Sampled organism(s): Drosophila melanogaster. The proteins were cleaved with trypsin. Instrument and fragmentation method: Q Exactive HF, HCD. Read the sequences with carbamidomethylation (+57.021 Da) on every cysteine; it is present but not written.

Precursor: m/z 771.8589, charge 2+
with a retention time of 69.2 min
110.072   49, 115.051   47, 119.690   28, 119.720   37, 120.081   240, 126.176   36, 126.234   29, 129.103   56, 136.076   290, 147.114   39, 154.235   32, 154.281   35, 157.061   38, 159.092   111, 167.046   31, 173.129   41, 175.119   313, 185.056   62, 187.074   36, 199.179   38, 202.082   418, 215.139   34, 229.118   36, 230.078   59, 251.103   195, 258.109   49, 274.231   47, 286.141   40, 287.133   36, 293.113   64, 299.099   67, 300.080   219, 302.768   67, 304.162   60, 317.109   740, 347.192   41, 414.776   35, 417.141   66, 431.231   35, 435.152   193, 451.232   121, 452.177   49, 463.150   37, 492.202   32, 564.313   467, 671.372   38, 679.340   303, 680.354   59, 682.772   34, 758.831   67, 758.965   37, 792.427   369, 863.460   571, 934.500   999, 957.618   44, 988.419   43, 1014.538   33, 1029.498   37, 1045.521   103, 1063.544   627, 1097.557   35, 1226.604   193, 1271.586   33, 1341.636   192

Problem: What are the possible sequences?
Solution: {"SNDYEAALDLFER": 0.99}

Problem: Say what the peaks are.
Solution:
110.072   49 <?>, 115.051   47 <?>, 119.690   28 <?>, 119.720   37 <?>, 120.081   240 <Imm-F>, 126.176   36 <?>, 126.234   29 <?>, 129.103   56 <?>, 136.076   290 <Imm-Y>, 147.114   39 <?>, 154.235   32 <?>, 154.281   35 <?>, 157.061   38 <?>, 159.092   111 <?>, 167.046   31 <?>, 173.129   41 <?>, 175.119   313 <y1>, 185.056   62 <b2-NH3>, 187.074   36 <?>, 199.179   38 <?>, 202.082   418 <b2>, 215.139   34 <?>, 229.118   36 <LD internal>, 230.078   59 <ND internal>, 251.103   195 <?>, 258.109   49 <?>, 274.231   47 <?>, 286.141   40 <?>, 287.133   36 <y2-NH3>, 293.113   64 <YE internal>, 299.099   67 <b3-H2O>, 300.080   219 <b3-NH3>, 302.768   67 <?>, 304.162   60 <y2>, 317.109   740 <b3>, 347.192   41 <?>, 414.776   35 <?>, 417.141   66 <?>, 431.231   35 <?>, 435.152   193 <?>, 451.232   121 <y3>, 452.177   49 <?>, 463.150   37 <b4-NH3>, 492.202   32 <?>, 564.313   467 <y4>, 671.372   38 <?>, 679.340   303 <y5>, 680.354   59 <?>, 682.772   34 <?>, 758.831   67 <?>, 758.965   37 <?>, 792.427   369 <y6>, 863.460   571 <y7>, 934.500   999 <y8>, 957.618   44 <?>, 988.419   43 <?>, 1014.538   33 <?>, 1029.498   37 <?>, 1045.521   103 <y9-H2O>, 1063.544   627 <y9>, 1097.557   35 <?>, 1226.604   193 <y10>, 1271.586   33 <?>, 1341.636   192 <y11>